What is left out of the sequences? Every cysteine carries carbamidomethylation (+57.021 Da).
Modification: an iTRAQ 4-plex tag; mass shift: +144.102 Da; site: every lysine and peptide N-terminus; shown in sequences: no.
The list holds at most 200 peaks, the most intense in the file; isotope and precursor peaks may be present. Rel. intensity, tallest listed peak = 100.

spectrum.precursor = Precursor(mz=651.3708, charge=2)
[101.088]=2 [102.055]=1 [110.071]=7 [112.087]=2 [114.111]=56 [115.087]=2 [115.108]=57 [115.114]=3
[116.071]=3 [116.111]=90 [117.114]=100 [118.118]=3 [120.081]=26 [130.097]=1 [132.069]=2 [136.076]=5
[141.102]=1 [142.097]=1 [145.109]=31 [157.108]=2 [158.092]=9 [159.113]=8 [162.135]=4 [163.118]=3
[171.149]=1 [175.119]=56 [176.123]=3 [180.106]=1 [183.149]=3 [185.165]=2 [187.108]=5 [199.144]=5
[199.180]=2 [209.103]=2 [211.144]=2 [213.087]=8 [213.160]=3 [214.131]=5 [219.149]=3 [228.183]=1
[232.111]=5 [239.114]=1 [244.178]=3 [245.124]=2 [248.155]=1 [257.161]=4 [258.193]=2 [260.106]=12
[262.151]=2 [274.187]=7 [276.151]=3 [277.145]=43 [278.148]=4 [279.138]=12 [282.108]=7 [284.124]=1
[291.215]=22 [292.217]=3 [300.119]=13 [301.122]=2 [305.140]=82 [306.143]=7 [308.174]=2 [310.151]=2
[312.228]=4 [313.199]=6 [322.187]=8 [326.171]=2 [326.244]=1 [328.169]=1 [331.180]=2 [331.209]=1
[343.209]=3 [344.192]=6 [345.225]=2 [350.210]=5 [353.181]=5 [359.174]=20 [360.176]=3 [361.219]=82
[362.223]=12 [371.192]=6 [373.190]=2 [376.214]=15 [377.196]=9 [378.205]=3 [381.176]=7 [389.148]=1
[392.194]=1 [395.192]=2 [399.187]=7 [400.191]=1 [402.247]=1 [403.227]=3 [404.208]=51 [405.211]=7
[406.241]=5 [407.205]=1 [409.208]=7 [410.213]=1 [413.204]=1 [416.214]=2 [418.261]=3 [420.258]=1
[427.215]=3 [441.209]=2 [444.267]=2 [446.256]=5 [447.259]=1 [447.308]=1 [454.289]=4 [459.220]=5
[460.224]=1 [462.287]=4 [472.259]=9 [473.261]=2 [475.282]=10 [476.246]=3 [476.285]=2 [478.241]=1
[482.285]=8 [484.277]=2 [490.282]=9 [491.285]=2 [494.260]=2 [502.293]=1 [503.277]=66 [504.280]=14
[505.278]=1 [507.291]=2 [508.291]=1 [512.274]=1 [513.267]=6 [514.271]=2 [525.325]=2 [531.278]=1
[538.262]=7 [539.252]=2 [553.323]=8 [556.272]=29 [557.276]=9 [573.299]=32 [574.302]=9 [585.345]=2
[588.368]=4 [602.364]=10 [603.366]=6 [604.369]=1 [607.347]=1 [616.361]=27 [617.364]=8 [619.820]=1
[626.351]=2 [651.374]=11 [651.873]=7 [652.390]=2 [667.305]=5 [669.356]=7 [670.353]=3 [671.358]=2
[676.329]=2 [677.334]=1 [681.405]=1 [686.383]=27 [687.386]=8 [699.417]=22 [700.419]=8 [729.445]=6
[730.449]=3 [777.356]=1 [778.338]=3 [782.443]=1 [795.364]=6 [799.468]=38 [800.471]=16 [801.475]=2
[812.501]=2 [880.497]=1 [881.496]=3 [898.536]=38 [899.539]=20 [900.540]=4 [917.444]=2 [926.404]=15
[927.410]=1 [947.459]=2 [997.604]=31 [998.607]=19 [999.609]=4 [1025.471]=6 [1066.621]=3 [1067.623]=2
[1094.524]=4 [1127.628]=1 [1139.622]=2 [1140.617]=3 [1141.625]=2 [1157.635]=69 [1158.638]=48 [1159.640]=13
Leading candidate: CVVILPDSVR (prob. 99%)
Precursor mass error: -1.9 ppm; Explained intensity: 68%; Bonds covered: 9 of 9; Protein match: Cystathionine beta-synthase (Cbs, Q91WT9); Protein positions: 367-376; Taxon: Mus musculus; Order not shown by the fragments: none
What each peak is: immonium R-NH3 112.087; reporter 114.111; reporter 115.108; reporter 115.114; reporter 116.111; reporter 117.114; reporter 13C 118.118; tag ion 145.109; y1-H2O 157.108; y1-NH3 158.092; SV-CO internal 159.113; VV-CO internal 171.149; y1 175.119; y1 13C 176.123; LP-CO internal 183.149; VI-CO internal 185.165; SV internal 187.108; VV internal 199.144; LP internal 211.144; PD internal 213.087; VI internal 213.160; y2-NH3 257.161; y2 274.187; a1 277.145; a1 13C 278.148; PDS-H2O internal 282.108; PDS internal 300.119; PDS internal 13C 301.122; b1 305.140; b1 13C 306.143; VVI internal 312.228; LPD internal 326.171; VIL internal 326.244; y3-H2O 343.209; y3-NH3 344.192; y3 361.219; y3 13C 362.223; a2 376.214; PDSV internal 399.187; PDSV internal 13C 400.191; b2 404.208; b2 13C 405.211; LPDS internal 413.204; y4-NH3 459.220; y4-NH3 13C 460.224; a3 475.282; y4 476.246; a3 13C 476.285; b3 503.277; b3 13C 504.280; y5-NH3 556.272; y5-NH3 13C 557.276; y5 573.299; y5 13C 574.302; a4 588.368; b4 616.361; b4 13C 617.364; prec 2+ 651.374; prec 2+ 13C 651.873; y6-NH3 669.356; y6-NH3 13C 670.353; y6-NH3 13C2 671.358; y6 686.383; y6 13C 687.386; b5 729.445; b5 13C 730.449; y7-NH3 782.443; y7 799.468; y7 13C 800.471; y7 13C2 801.475; y8 898.536; y8 13C 899.539; y8 13C2 900.540; y9 997.604; y9 13C 998.607; y9 13C2 999.609; b9 1127.628

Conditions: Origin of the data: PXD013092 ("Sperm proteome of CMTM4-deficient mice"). The sample analysed here came from Mus musculus. Cmtm4 knockout mice made by CRISPR-Cas9 show male infertility. Sperm proteins from pooled knockout and wild-type mice were compared by iTRAQ-labelled quantitative proteomics. The sample: material: sperm; itraq mix: Cmtm4 knockout and wild type. Proteolysis was carried out with trypsin. The spectra were recorded on Q Exactive.